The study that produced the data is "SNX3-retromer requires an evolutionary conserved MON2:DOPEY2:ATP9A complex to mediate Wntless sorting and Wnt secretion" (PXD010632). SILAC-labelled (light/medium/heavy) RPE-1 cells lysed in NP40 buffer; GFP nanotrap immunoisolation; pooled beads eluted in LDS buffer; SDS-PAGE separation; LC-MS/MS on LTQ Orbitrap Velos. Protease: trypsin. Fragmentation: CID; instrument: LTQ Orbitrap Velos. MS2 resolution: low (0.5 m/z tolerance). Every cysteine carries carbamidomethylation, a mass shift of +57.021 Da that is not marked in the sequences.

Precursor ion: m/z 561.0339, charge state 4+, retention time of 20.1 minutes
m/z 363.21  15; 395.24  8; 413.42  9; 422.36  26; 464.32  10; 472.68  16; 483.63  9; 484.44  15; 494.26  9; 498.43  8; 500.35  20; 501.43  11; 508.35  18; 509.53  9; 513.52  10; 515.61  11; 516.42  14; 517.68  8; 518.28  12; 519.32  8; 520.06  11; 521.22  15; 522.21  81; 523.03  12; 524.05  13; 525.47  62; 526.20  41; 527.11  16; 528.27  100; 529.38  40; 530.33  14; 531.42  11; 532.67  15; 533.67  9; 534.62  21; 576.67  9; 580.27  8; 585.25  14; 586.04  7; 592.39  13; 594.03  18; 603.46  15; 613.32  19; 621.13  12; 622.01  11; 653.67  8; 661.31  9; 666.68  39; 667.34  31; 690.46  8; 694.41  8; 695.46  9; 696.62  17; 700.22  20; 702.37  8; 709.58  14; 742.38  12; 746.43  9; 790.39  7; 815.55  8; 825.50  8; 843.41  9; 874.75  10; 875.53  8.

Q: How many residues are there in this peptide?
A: Number of residues: 18.

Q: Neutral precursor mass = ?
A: 2240.106 Da = 4 × (m/z − 1.00728).

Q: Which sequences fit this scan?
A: NQHLVSQQK(+8)DPDTEEYR(+10)K(+8) (prob. 0.99)

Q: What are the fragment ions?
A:
484.44  y3
613.32  y4
742.38  y5
843.41  y6
528.27  y8^2
667.34  y16^3
592.39  b5
594.03  b10^2
790.39  b7-17
825.50  y13^2 or y6-18

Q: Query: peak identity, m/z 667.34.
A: Peak m/z 667.34 -> y16^3: the last 16 residues (HLVSQQKDPDTEEYRK), charge 3+.